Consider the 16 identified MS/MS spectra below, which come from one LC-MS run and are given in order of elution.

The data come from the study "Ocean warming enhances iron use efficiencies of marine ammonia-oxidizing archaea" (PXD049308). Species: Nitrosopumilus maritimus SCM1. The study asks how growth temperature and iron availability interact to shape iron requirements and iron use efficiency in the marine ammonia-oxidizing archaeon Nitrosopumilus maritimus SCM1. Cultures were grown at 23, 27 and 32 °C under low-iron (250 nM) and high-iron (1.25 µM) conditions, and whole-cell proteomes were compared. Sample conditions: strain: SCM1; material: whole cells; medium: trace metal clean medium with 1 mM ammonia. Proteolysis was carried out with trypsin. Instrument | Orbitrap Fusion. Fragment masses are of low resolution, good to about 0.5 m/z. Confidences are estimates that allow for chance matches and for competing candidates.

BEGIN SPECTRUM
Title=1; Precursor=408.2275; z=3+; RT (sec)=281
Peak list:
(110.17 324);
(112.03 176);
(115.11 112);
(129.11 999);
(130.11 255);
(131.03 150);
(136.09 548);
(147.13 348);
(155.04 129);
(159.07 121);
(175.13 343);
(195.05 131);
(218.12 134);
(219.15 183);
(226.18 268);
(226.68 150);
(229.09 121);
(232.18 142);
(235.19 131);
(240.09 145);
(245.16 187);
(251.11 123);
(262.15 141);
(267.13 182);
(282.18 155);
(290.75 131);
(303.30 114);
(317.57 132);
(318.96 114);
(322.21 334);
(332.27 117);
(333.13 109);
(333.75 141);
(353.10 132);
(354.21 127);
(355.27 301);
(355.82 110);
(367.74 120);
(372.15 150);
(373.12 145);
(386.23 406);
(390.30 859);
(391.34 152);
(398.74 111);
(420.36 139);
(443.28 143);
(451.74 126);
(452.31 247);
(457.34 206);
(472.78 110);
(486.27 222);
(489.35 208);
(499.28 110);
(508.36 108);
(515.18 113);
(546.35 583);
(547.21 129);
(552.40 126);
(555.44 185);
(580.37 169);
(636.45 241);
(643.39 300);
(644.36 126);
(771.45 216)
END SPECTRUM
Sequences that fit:
1. KVSHGAPGVGASR (0.99)
Mass error: +2.3 ppm
Intensity explained: 39%
Cleavages seen: 7 of 12
Measured neutral mass: 1221.661 Da
Ions assigned:
110.17 Imm-H
175.13 y(1)
226.68 b(4)(2+) or b(7)(3+)
245.16 y(2)-NH3 or y(5)(2+)
262.15 y(2)
290.75 b(6)(2+)
322.21 y(7)(2+)
367.74 b(8)(2+)
386.23 y(9)(2+)
390.30 y(4)
391.34 y(4) iso1
452.31 b(4)
489.35 y(5)
546.35 y(6)
547.21 y(6) iso1
580.37 b(6)
643.39 y(7)
644.36 y(7) iso1
771.45 y(9)

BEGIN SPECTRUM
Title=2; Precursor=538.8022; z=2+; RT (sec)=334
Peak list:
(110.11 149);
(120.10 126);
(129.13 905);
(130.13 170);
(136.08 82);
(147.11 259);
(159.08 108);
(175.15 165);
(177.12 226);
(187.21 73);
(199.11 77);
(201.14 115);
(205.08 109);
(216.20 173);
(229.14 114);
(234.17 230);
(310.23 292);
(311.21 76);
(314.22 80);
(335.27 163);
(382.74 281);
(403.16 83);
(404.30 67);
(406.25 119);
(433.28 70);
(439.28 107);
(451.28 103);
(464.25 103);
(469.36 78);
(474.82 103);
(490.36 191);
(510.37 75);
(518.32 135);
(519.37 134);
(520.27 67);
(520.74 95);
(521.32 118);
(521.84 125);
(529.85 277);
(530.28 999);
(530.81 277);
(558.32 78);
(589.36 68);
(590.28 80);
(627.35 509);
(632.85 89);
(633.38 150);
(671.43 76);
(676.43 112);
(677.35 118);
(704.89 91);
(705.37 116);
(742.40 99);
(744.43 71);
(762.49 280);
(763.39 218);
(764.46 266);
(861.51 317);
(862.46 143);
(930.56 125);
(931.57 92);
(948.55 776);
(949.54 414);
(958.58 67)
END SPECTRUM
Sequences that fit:
1. KSVENLATSK (0.99)
Mass error: +2.3 ppm
Intensity explained: 43%
Cleavages seen: 9 of 9
Measured neutral mass: 1075.590 Da
Ions assigned:
129.13 y(1)-H2O
147.11 y(1)
199.11 b(2)-NH3
216.20 b(2)
234.17 y(2)
335.27 y(3)
406.25 y(4)
474.82 y(9)(2+)
519.37 y(5)
529.85 prec-H2O(2+)
558.32 b(5)
633.38 y(6)
671.43 b(6)
742.40 b(7)
744.43 y(7)-H2O
762.49 y(7)
861.51 y(8)
862.46 y(8) iso1
930.56 b(9)
931.57 b(9) iso1
948.55 y(9)
949.54 y(9) iso1

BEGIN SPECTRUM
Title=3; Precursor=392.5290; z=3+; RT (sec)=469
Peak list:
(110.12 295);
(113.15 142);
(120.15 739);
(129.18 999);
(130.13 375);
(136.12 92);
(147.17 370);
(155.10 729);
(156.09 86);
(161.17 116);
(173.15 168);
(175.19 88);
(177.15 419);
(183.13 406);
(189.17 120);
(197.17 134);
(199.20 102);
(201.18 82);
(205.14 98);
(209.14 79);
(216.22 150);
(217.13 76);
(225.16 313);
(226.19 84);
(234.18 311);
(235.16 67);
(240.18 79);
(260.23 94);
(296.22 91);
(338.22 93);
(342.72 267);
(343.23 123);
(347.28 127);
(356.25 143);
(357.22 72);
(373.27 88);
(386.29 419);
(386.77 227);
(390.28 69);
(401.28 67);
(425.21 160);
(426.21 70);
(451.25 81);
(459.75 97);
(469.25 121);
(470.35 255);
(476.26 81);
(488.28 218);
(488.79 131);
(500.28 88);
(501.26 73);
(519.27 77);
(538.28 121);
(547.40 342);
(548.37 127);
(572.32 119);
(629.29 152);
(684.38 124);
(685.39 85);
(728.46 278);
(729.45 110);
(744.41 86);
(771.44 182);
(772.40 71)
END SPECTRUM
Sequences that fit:
1. EAGFSHAEISK (0.99)
Mass error: +2.8 ppm
Intensity explained: 48%
Cleavages seen: 9 of 10
Measured neutral mass: 1174.565 Da
Ions assigned:
110.12 Imm-H
120.15 Imm-F
129.18 y(1)-H2O
147.17 y(1)
173.15 a(2)
183.13 b(2)-H2O
201.18 b(2)
234.18 y(2)
240.18 b(3)-H2O
342.72 y(6)(2+)
347.28 y(3)
386.29 y(7)(2+)
459.75 y(8)(2+)
476.26 y(4)
488.28 y(9)(2+)
547.40 y(5)
548.37 y(5) iso1
629.29 b(6)
684.38 y(6)
771.44 y(7)
772.40 y(7) iso1

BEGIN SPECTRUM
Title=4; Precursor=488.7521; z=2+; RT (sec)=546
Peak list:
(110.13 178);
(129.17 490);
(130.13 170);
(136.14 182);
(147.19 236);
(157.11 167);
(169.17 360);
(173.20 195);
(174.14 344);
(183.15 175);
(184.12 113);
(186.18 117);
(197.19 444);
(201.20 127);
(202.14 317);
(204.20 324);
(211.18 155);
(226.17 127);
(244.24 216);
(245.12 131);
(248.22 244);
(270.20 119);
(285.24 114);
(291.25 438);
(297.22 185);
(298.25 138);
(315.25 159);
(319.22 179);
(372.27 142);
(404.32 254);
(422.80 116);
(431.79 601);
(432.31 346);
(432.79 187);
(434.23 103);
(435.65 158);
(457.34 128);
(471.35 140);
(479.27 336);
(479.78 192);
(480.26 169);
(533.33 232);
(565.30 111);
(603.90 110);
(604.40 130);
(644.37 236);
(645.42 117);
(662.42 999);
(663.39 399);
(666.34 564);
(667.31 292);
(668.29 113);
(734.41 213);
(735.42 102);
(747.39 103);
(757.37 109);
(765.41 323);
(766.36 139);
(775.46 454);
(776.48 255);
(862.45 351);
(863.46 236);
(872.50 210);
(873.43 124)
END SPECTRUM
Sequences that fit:
1. NSIEEISGK (0.99)
Mass error: +2.4 ppm
Intensity explained: 47%
Cleavages seen: 8 of 8
Measured neutral mass: 975.490 Da
Ions assigned:
129.17 y(1)-H2O
147.19 y(1)
174.14 a(2)
186.18 y(2)-H2O
202.14 b(2)
204.20 y(2)
291.25 y(3)
297.22 b(3)-H2O
315.25 b(3)
404.32 y(4)
431.79 y(8)(2+)
479.27 prec-H2O(2+)
533.33 y(5)
644.37 y(6)-H2O
662.42 y(6)
663.39 y(6) iso1
775.46 y(7)
776.48 y(7) iso1
862.45 y(8)
863.46 y(8) iso1

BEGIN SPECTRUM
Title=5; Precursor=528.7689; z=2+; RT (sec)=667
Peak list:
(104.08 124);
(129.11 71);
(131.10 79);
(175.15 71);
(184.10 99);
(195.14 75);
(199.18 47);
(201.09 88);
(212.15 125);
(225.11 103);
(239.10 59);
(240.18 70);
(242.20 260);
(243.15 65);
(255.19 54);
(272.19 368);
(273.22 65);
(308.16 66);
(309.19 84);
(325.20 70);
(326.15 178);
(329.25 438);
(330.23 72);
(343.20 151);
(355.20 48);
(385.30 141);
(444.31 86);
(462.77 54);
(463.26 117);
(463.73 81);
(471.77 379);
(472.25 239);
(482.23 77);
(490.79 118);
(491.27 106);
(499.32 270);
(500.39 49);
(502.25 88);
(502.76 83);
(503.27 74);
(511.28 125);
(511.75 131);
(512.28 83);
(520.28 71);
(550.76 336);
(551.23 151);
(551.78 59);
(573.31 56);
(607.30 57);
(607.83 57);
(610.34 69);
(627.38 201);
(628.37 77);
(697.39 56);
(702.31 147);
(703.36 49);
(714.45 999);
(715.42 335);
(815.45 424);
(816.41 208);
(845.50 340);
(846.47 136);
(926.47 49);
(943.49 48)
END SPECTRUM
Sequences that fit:
1. NPMSQNLPR (0.99)
Mass error: +4.8 ppm
Intensity explained: 49%
Cleavages seen: 8 of 8
Measured neutral mass: 1055.523 Da
Ions assigned:
104.08 Imm-M
175.15 y(1)
184.10 a(2)
195.14 b(2)-NH3
212.15 b(2)
255.19 y(2)-NH3
272.19 y(2)
325.20 b(3)-H2O
326.15 b(3)-NH3
343.20 b(3)
385.30 y(3)
471.77 y(8)(2+)
482.23 y(4)-NH3
499.32 y(4)
500.39 y(4) iso1
610.34 y(5)-NH3
627.38 y(5)
628.37 y(5) iso1
697.39 y(6)-NH3
714.45 y(6)
715.42 y(6) iso1
845.50 y(7)
846.47 y(7) iso1

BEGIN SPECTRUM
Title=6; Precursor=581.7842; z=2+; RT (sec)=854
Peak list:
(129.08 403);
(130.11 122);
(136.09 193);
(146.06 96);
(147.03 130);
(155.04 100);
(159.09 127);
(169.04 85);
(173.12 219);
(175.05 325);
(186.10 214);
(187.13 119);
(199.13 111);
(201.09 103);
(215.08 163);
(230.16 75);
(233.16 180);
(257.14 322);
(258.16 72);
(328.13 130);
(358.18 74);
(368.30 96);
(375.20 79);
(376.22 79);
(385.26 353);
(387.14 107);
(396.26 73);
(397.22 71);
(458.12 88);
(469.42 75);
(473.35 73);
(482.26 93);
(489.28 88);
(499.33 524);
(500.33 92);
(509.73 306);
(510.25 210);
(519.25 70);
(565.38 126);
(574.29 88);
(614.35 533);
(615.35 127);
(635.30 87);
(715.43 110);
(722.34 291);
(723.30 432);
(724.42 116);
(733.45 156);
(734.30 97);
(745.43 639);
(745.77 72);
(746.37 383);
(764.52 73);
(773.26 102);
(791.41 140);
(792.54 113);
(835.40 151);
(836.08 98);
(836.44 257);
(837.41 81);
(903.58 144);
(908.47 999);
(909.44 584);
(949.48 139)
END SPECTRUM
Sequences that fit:
1. VDIISTEDDR (0.90)
Mass error: +2.1 ppm
Intensity explained: 12%
Cleavages seen: 5 of 9
Measured neutral mass: 1161.554 Da
Ions assigned:
175.05 y(1)
215.08 b(2)
328.13 b(3)
387.14 y(3)-H2O
510.25 b(5)-H2O
635.30 y(5)
722.34 y(6)
835.40 y(7)

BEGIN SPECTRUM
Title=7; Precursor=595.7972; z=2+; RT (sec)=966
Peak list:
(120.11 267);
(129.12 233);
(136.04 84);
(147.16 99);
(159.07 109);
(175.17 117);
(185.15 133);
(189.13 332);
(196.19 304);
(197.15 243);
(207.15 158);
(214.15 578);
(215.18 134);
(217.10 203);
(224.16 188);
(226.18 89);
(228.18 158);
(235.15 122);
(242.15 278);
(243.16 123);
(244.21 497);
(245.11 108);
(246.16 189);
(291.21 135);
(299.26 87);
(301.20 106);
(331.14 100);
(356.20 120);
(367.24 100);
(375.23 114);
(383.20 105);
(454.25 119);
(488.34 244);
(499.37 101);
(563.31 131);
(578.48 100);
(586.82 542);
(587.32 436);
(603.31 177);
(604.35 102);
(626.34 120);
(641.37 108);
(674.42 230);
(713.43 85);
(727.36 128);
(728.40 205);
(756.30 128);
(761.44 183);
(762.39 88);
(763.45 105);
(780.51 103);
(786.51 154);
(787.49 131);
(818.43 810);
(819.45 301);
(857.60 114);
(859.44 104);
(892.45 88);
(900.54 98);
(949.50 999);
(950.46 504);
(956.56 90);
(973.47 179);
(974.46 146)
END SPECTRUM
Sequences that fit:
1. QIMGSADIEAR (0.99)
Mass error: +3.1 ppm
Intensity explained: 46%
Cleavages seen: 9 of 10
Measured neutral mass: 1189.580 Da
Ions assigned:
175.17 y(1)
214.15 a(2)
224.16 b(2)-H2O
228.18 y(2)-H2O
242.15 b(2)
246.16 y(2)
356.20 b(3)-NH3
375.23 y(3)
488.34 y(4)
586.82 prec-H2O(2+)
603.31 y(5)
674.42 y(6)
761.44 y(7)
762.39 y(7) iso1
818.43 y(8)
819.45 y(8) iso1
949.50 y(9)
950.46 y(9) iso1

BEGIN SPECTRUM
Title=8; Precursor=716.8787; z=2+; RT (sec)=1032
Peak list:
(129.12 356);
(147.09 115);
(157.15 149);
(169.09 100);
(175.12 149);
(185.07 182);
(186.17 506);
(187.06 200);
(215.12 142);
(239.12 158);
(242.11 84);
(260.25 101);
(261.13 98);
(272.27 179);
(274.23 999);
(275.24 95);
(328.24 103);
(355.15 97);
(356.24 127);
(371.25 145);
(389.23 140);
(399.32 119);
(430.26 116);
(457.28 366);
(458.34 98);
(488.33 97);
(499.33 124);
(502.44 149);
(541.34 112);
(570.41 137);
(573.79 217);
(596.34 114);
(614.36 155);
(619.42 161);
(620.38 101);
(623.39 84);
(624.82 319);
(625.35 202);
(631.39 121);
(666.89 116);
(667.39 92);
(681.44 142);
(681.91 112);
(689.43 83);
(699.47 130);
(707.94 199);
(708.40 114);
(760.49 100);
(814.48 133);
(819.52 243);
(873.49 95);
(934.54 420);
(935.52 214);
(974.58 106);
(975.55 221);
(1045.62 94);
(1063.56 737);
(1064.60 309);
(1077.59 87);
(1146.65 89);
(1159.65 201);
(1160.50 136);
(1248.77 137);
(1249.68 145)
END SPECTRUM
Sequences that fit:
1. ALGKEDTVMVDVR (0.99)
Mass error: +2.6 ppm
Intensity explained: 50%
Cleavages seen: 11 of 12
Measured neutral mass: 1431.743 Da
Ions assigned:
157.15 a(2) or y(1)-H2O
175.12 y(1)
185.07 b(2)
242.11 b(3)
274.23 y(2)
371.25 y(3)-H2O
389.23 y(3)
488.33 y(4)
499.33 b(5)
596.34 b(6)-H2O or y(10)(2+)
614.36 b(6)
619.42 y(5)
624.82 y(11)(2+)
681.44 y(12)(2+)
707.94 prec-H2O(2+)
814.48 b(8)
819.52 y(7)
934.54 y(8)
935.52 y(8) iso1
1063.56 y(9)
1064.60 y(9) iso1
1159.65 b(11)
1160.50 b(11) iso1
1248.77 y(11)

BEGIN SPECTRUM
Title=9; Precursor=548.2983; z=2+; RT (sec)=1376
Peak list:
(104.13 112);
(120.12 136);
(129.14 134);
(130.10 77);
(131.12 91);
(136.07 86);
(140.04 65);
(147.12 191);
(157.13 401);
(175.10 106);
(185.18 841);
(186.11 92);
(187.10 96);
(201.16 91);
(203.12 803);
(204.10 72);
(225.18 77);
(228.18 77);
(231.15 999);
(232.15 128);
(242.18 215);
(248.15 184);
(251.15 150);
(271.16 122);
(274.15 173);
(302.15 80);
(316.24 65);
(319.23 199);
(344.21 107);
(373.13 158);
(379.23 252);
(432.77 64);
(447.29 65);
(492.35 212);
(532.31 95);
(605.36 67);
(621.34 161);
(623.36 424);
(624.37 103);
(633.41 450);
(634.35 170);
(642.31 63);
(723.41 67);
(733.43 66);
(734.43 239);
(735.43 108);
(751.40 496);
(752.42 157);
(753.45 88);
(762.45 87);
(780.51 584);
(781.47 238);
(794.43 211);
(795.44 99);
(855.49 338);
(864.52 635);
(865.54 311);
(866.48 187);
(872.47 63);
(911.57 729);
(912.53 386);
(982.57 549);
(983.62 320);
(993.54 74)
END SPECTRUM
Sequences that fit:
1. IAMFTNVTAK (0.99)
Mass error: +2.4 ppm
Intensity explained: 41%
Cleavages seen: 7 of 9
Measured neutral mass: 1094.582 Da
Ions assigned:
104.13 Imm-M
120.12 Imm-F
129.14 y(1)-H2O
147.12 y(1)
157.13 a(2)
185.18 b(2)
201.16 y(2)-NH3
302.15 y(3)-NH3
316.24 b(3)
319.23 y(3)
447.29 y(8)-H2O(2+)
532.31 y(5)
633.41 y(6)
634.35 y(6) iso1
762.45 y(7)-H2O
780.51 y(7)
781.47 y(7) iso1
911.57 y(8)
912.53 y(8) iso1
982.57 y(9)
983.62 y(9) iso1

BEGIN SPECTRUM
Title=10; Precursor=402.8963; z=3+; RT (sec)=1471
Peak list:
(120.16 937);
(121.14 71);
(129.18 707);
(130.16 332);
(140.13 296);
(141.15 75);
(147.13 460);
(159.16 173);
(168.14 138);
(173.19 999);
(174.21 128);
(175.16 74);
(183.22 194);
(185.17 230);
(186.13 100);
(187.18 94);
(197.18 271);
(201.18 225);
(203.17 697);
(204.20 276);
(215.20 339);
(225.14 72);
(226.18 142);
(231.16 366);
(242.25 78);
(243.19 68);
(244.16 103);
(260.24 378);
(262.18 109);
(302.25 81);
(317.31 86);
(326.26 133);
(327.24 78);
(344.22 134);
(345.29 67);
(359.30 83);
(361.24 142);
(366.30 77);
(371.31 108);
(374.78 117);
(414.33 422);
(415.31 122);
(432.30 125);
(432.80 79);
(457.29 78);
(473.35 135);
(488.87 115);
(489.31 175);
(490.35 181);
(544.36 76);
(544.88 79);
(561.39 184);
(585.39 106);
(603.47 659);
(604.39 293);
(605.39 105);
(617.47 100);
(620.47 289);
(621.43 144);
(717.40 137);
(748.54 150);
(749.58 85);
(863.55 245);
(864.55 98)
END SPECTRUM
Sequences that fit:
1. TELDKFNVLK (0.99)
Mass error: +1.2 ppm
Intensity explained: 41%
Cleavages seen: 8 of 9
Measured neutral mass: 1205.667 Da
Ions assigned:
120.16 Imm-F
129.18 y(1)-H2O
147.13 y(1)
203.17 a(2)
231.16 b(2)
242.25 y(2)-H2O
260.24 y(2)
326.26 b(3)-H2O or y(8)(3+)
344.22 b(3)
359.30 y(3)
374.78 y(6)(2+)
432.30 y(7)(2+)
473.35 y(4)
488.87 y(8)(2+)
544.36 y(9)-H2O(2+)
620.47 y(5)
621.43 y(5) iso1
748.54 y(6)
749.58 y(6) iso1
863.55 y(7)
864.55 y(7) iso1

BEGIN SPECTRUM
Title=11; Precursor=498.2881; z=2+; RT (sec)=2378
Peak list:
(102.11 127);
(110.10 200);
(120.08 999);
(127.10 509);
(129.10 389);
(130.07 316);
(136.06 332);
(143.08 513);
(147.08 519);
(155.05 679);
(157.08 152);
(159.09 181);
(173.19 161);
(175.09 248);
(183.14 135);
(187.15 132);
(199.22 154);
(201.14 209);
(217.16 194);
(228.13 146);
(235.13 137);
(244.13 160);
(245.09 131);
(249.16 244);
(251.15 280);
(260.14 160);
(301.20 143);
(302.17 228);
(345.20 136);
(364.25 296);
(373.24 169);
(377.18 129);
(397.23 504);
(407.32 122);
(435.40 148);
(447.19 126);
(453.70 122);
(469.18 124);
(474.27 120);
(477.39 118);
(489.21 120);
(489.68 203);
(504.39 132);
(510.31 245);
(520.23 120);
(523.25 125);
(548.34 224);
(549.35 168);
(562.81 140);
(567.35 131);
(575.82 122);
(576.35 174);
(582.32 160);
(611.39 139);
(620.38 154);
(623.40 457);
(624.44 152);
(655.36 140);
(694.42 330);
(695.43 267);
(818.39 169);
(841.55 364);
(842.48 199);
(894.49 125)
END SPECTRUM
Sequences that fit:
1. GPFALLHIQ (0.99)
Mass error: +1.7 ppm
Intensity explained: 43%
Cleavages seen: 7 of 8
Measured neutral mass: 994.562 Da
Ions assigned:
110.10 Imm-H
120.08 Imm-F
127.10 a(2)
129.10 y(1)-H2O
147.08 y(1)
155.05 b(2)
260.14 y(2)
302.17 b(3)
373.24 b(4)
397.23 y(3)
489.21 prec-H2O(2+)
510.31 y(4)
623.40 y(5)
624.44 y(5) iso1
694.42 y(6)
841.55 y(7)
842.48 y(7) iso1

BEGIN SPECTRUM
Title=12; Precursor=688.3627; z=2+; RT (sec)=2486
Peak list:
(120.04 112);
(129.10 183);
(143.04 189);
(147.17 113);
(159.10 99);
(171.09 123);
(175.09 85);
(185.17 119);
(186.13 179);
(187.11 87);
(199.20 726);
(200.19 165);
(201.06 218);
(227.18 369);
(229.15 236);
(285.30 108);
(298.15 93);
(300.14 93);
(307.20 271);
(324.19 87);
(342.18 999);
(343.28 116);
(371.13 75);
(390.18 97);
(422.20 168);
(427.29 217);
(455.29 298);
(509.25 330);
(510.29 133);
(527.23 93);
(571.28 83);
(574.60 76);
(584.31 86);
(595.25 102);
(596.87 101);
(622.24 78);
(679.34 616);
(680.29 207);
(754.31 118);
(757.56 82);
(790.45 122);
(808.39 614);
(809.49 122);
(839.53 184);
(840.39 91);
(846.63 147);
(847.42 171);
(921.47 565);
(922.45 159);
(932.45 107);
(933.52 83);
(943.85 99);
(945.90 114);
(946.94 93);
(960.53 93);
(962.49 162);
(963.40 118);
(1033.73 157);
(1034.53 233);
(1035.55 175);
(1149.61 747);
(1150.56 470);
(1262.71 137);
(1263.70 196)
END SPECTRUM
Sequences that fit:
1. ILDLLEGISDC(cam)K (0.99)
Mass error: +3.2 ppm
Intensity explained: 57%
Cleavages seen: 10 of 11
Measured neutral mass: 1374.711 Da
Ions assigned:
129.10 y(1)-H2O
147.17 y(1)
199.20 a(2)
227.18 b(2)
307.20 y(2)
324.19 b(3)-H2O
342.18 b(3)
422.20 y(3)
427.29 a(4)
455.29 b(4)
509.25 y(4)
510.29 y(4) iso1
622.24 y(5)
808.39 y(7)
809.49 y(7) iso1
839.53 a(8)
921.47 y(8)
922.45 y(8) iso1
1034.53 y(9)
1035.55 y(9) iso1
1149.61 y(10)
1150.56 y(10) iso1
1262.71 y(11)

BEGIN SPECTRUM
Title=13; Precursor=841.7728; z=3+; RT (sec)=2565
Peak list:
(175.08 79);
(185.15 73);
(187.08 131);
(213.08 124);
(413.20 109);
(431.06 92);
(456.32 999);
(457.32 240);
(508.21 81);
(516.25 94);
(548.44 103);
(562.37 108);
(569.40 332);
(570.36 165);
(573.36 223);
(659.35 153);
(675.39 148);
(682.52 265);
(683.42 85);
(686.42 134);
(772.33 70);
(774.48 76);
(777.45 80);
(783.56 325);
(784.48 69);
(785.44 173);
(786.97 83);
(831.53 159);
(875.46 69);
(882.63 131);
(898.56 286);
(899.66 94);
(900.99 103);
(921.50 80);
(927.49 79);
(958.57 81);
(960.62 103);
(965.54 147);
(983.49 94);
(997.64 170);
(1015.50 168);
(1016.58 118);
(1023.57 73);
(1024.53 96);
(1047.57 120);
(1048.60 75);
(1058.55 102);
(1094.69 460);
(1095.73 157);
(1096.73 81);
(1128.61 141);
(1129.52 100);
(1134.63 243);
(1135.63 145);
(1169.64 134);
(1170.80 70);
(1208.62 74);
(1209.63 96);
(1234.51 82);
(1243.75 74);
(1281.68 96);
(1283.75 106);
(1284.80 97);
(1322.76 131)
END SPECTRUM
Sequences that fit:
1. KETKPEDVPAFFSSEGVLTSLGGK (0.90)
Mass error: +2.4 ppm
Intensity explained: 20%
Cleavages seen: 11 of 23
Measured neutral mass: 2522.297 Da
Ions assigned:
187.08 y(2)-NH3
548.44 b(10)(2+)
562.37 y(6)
675.39 y(7)
686.42 b(12)-H2O(2+)
774.48 y(8)
831.53 y(9)
875.46 b(16)(2+)
927.49 b(8)
960.62 y(10)
1024.53 b(9)
1047.57 y(11)
1048.60 y(11) iso1
1134.63 y(12)
1135.63 y(12) iso1
1281.68 y(13)

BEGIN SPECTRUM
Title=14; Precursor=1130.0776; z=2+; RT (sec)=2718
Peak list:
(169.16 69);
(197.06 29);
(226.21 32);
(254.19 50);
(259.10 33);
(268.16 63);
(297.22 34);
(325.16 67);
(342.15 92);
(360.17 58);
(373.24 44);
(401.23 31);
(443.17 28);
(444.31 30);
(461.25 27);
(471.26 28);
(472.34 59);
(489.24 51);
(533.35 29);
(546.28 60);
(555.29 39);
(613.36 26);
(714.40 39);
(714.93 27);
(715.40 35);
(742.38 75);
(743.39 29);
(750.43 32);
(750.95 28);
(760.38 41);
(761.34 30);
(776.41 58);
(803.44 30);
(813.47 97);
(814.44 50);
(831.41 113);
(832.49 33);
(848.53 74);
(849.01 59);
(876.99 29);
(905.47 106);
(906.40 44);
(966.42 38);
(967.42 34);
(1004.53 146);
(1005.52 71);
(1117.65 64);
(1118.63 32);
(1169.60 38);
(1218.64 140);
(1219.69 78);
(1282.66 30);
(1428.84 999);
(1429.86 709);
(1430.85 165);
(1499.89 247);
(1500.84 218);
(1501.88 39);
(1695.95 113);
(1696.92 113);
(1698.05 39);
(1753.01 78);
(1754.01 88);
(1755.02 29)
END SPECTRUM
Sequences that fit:
1. EETFGPVAPITIVENESDAIK (0.99)
Mass error: +3.9 ppm
Intensity explained: 76%
Cleavages seen: 12 of 20
Measured neutral mass: 2258.141 Da
Ions assigned:
259.10 b(2)
342.15 b(3)-H2O
360.17 b(3)
489.24 b(4)-H2O
533.35 y(5)
546.28 b(5)-H2O
714.93 y(13)(2+)
742.38 b(7)-H2O
750.43 y(14)(2+)
760.38 b(7)
776.41 y(7)
803.44 a(8)
813.47 b(8)-H2O
831.41 b(8)
832.49 b(8) iso1
848.53 y(16)(2+)
876.99 y(17)(2+)
905.47 y(8)
906.40 y(8) iso1
1004.53 y(9)
1005.52 y(9) iso1
1117.65 y(10)
1118.63 y(10) iso1
1218.64 y(11)
1219.69 y(11) iso1
1428.84 y(13)
1429.86 y(13) iso1
1499.89 y(14)
1500.84 y(14) iso1
1695.95 y(16)
1696.92 y(16) iso1
1753.01 y(17)
1754.01 y(17) iso1

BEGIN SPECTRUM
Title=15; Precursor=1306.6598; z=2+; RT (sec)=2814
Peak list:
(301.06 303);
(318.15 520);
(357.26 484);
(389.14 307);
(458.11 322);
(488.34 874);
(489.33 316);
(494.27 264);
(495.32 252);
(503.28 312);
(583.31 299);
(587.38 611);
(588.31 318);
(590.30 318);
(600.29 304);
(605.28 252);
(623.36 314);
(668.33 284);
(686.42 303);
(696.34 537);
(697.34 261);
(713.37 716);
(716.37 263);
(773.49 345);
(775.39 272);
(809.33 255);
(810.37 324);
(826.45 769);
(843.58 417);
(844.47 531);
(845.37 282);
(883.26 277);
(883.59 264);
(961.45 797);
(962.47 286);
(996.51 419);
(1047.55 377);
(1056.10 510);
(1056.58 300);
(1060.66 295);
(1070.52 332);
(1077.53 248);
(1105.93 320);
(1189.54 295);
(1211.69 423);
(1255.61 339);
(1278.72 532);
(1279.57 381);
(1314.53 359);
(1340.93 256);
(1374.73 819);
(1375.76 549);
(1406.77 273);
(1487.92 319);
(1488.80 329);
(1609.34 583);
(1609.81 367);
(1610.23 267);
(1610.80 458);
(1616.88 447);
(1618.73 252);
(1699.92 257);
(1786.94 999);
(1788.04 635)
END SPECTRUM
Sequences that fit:
1. DSDANPLLGLELGQETDASVVGLNGK (0.99)
Mass error: +2.8 ppm
Intensity explained: 54%
Cleavages seen: 16 of 25
Measured neutral mass: 2611.305 Da
Ions assigned:
318.15 b(3) or y(3)
389.14 b(4)
488.34 y(5)
489.33 y(5) iso1
503.28 b(5)
583.31 b(6)-NH3
587.38 y(6)
588.31 y(6) iso1
600.29 b(6)
668.33 y(7)-H2O
686.42 y(7)
696.34 b(7)-NH3
697.34 b(7)-NH3 iso1
713.37 b(7)
773.49 y(8)
809.33 b(8)-NH3
826.45 b(8)
844.47 y(9)
845.37 y(9) iso1
883.26 b(9)
996.51 b(10)
1060.66 y(11)
1189.54 y(12)
1374.73 y(14)
1375.76 y(14) iso1
1406.77 b(14)-NH3
1487.92 y(15)
1488.80 y(15) iso1
1616.88 y(16)
1786.94 y(18)
1788.04 y(18) iso1

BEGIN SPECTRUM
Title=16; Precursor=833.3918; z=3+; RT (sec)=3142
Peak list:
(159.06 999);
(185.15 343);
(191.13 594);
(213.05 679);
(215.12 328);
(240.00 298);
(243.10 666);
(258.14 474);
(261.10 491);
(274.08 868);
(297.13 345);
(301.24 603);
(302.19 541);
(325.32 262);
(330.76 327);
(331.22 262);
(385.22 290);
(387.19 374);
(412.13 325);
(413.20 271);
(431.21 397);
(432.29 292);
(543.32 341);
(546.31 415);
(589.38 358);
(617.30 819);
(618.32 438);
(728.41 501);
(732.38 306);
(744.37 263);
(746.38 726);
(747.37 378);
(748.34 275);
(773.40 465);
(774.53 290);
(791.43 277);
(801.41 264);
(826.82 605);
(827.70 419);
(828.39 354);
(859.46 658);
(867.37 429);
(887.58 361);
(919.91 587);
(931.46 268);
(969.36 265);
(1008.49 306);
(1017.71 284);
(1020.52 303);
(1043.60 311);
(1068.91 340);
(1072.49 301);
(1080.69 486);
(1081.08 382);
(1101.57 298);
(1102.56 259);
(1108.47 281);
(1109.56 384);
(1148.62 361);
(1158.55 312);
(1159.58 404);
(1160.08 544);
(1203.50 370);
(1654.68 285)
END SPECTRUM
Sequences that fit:
1. TGDASLADKLESEGYDWVLEQTA (0.90)
Mass error: +1.6 ppm
Intensity explained: 16%
Cleavages seen: 7 of 22
Measured neutral mass: 2497.154 Da
Ions assigned:
191.13 y(2)
274.08 b(3)
826.82 b(16)(2+)
859.46 b(9)
919.91 b(17)(2+)
969.36 b(18)(2+)
1101.57 b(11)
1102.56 b(11) iso1